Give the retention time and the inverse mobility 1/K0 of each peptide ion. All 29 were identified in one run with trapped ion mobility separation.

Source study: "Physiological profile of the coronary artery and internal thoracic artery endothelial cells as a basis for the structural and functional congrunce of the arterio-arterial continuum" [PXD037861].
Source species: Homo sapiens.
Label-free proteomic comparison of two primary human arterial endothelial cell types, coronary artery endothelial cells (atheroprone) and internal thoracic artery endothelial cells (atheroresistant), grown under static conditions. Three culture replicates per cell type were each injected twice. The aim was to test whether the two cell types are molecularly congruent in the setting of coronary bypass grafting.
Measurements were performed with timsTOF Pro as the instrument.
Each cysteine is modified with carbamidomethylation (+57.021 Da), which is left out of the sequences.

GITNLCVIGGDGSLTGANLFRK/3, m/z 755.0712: 33.6 min, 1/K0 1.050
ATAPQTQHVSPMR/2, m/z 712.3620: 9.6 min, 1/K0 0.975
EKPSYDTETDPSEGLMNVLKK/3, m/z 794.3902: 26.3 min, 1/K0 1.037
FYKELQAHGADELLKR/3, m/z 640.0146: 19.5 min, 1/K0 0.922
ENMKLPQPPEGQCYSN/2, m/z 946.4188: 20.7 min, 1/K0 1.139
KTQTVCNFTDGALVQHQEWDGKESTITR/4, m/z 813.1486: 22.8 min, 1/K0 1.033
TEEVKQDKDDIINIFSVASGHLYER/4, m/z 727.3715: 34.8 min, 1/K0 1.003
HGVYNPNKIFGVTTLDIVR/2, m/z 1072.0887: 30.8 min, 1/K0 1.240
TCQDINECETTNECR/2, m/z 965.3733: 10.0 min, 1/K0 1.107
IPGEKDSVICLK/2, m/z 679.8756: 18.2 min, 1/K0 1.021
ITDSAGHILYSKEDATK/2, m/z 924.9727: 13.7 min, 1/K0 1.154
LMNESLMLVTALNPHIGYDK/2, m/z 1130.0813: 38.3 min, 1/K0 1.274
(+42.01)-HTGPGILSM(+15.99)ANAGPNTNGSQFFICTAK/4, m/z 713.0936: 25.5 min, 1/K0 1.003
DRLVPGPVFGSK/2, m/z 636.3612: 21.3 min, 1/K0 0.955
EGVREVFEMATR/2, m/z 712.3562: 24.2 min, 1/K0 1.015
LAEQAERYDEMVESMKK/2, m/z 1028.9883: 21.9 min, 1/K0 1.223
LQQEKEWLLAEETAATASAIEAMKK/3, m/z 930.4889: 38.2 min, 1/K0 1.204
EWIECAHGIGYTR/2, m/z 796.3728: 20.8 min, 1/K0 1.083
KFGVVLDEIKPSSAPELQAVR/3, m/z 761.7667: 28.9 min, 1/K0 0.964
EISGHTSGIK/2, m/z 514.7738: 7.5 min, 1/K0 0.878
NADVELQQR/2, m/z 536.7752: 10.4 min, 1/K0 0.864
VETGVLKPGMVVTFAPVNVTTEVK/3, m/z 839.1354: 34.4 min, 1/K0 1.152
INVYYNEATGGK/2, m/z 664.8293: 16.6 min, 1/K0 0.979
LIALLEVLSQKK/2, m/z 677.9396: 36.6 min, 1/K0 1.036
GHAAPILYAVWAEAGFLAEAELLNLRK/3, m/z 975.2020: 47.2 min, 1/K0 1.214
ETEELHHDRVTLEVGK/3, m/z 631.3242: 13.6 min, 1/K0 0.896
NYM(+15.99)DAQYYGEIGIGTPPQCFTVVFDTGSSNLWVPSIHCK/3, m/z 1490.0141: 43.7 min, 1/K0 1.255
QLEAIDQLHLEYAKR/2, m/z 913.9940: 24.5 min, 1/K0 1.181
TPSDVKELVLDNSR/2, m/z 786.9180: 21.1 min, 1/K0 1.070